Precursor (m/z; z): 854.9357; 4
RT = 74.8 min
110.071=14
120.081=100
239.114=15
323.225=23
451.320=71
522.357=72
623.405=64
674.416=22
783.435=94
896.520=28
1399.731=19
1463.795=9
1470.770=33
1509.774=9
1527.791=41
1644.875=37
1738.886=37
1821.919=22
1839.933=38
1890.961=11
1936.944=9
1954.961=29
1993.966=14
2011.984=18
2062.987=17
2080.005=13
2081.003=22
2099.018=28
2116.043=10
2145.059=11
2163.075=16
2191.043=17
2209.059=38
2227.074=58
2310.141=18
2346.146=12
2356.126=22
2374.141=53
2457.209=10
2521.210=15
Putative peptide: (+304.21)-HTGPGILSM(+15.99)ANAGPNTN(+0.98)GSQFFIC(+57.02)TAK(+304.21), 45%; (+304.21)-HTGP(+15.99)GILSMANAGPNTN(+0.98)GSQFFIC(+57.02)TAK(+304.21), 45%
These differ only in where the modification sits.
Fragment annotation (first sequence): [(110.07, "immonium H"), (120.08, "immonium F"), (451.32, "y1"), (522.36, "y2"), (623.41, "y3"), (783.44, "y4"), (896.52, "y5"), (1399.73, "b11"), (1463.80, "b13-CH4SO"), (1470.77, "b12"), (1509.77, "b13-H2O"), (1527.79, "b13"), (1738.89, "b15"), (1821.92, "b16-H2O"), (1839.93, "b16"), (1890.96, "b17-CH4SO"), (1936.94, "b17-H2O"), (1954.96, "b17"), (1993.97, "b18-H2O"), (2011.98, "b18"), (2081.00, "b19-H2O"), (2099.02, "b19"), (2163.08, "b20-CH4SO"), (2209.06, "b20-H2O"), (2227.07, "b20"), (2310.14, "b21-CH4SO"), (2346.15, "a21"), (2356.13, "b21-H2O"), (2374.14, "b21"), (2457.21, "b22-CH4SO"), (2521.21, "b22")]

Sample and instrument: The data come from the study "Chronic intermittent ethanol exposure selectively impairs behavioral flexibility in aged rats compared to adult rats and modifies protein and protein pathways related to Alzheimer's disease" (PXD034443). This one is from Rattus norvegicus. Experimental condition: material: hippocampus; time: young adult (8 weeks old at start); tmt mix: ethanol gavage and water gavage rats; fraction: 9. Proteolysis was carried out with trypsin. Mass spectrometer: Q Exactive HF.